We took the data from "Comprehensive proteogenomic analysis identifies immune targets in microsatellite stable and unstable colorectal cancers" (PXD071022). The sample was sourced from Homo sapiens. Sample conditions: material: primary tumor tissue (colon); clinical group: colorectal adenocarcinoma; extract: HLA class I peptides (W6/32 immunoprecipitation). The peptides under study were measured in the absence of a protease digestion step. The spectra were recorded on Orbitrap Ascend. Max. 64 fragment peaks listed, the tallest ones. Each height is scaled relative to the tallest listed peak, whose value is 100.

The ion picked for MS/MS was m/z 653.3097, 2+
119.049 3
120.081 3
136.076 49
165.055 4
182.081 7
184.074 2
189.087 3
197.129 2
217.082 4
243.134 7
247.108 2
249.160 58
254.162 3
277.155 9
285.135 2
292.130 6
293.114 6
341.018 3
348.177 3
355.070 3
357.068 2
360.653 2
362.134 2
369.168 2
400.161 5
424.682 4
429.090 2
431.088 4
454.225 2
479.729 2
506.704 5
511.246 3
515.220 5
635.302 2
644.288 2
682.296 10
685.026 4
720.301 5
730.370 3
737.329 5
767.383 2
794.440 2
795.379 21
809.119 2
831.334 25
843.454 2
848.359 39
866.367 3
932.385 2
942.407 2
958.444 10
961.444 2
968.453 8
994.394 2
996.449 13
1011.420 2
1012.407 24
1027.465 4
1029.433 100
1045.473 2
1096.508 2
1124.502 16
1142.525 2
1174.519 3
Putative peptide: FHDPNAIYSEL (confident, 99%)
Modifications: none | Calculated mass: 1304.6037 Da | Error: +0.9 ppm | Explained intensity: 23% | Bond coverage: 7 of 10 | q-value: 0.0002
Fragment annotation:
348.177  y3
511.246  y4
285.135  b2
400.161  b3
682.296  b6
795.379  b7
958.444  b8
479.729  b8^2
1045.473  b9
1174.519  b10
243.134  y2-H2O
1027.465  b9-H2O
767.383  a7
120.081  F immonium
136.076  Y immonium